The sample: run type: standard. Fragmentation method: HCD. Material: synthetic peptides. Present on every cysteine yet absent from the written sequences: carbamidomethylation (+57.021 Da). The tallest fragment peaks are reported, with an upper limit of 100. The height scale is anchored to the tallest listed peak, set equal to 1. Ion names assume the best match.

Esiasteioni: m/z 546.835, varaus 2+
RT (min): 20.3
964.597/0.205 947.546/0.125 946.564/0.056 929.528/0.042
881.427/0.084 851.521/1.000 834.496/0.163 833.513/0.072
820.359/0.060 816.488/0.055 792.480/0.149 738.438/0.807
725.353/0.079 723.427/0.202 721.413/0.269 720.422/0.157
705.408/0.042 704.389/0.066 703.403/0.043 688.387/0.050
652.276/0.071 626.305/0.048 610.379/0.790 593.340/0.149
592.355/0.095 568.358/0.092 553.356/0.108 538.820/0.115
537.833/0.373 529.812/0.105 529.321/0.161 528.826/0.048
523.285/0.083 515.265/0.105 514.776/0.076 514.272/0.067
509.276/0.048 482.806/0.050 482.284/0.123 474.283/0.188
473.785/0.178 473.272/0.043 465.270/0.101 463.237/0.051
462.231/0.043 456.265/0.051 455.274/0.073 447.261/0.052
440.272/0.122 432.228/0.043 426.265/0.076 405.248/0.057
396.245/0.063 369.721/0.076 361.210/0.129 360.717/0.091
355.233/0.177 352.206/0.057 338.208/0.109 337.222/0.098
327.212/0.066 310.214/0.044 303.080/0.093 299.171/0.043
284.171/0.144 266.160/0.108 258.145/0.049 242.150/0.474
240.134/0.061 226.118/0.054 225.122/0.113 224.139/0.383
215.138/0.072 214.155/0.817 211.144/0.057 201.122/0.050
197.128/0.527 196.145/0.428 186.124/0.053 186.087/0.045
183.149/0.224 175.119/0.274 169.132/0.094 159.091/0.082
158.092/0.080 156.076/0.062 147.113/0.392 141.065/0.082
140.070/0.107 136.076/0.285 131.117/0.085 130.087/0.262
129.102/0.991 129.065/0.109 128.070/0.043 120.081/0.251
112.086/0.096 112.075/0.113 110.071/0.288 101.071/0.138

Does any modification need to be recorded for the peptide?
No.

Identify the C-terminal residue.
Lysine, K.

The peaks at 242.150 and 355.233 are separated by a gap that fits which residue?
The two peaks differ by 113.083; this matches leucine or isoleucine (L/I), residue mass 113.084.

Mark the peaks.
| m/z | ion |
|---|---|
| 147.11 | y1+ |
| 284.17 | y2+ |
| 440.27 | y3+ |
| 553.36 | y4+ |
| 610.38 | y5+ |
| 738.44 | y6+ |
| 369.72 | y6++ |
| 851.52 | y7+ |
| 426.27 | y7++ |
| 964.60 | y8+ |
| 482.81 | y8++ |
| 242.15 | b2+ |
| 355.23 | b3+ |
| 946.56 | b8+ |
| 473.79 | b8++ |
| 129.10 | y1-H2O+ |
| 130.09 | y1-NH3+ |
| 266.16 | y2-H2O+ |
| 721.41 | y6-NH3+ |
| 361.21 | y6-NH3++ |
| 834.50 | y7-NH3+ |
| 224.14 | b2-H2O+ |
| 225.12 | b2-NH3+ |
| 337.22 | b3-H2O+ |
| 338.21 | b3-NH3+ |
| 523.29 | b5-NH3+ |
| 792.48 | b7-NH3+ |
| 396.25 | b7-H2O++ |
| 929.53 | b8-NH3+ |
| 465.27 | b8-NH3++ |
| 101.07 | a1+ |
| 214.16 | a2+ |
| 537.83 | precursor-H2O++ |
| 158.09 | int(QG-CO) |
| 186.09 | int(QG) |
| 299.17 | int(LQG) |
| 327.21 | int(GLR) |
| 455.27 | int(QGLR) |
| 110.07 | immonium H |
| 112.09 | immonium R-NH3 |
| 474.28 | b8++ isotope |

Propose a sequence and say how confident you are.
QLLQGLRHK
Match confidence: secure, 99%

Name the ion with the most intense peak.
Ion y7+ is the peak at m/z 851.521: the last 7 residues (LQGLRHK), charge 1+.

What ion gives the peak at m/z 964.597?
Ion y8+ is the peak at m/z 964.597: the last 8 residues (LLQGLRHK), charge 1+.

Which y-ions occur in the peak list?
y1, y2, y3, y4, y5, y6, y7 and y8.

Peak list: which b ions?
b2, b3 and b8.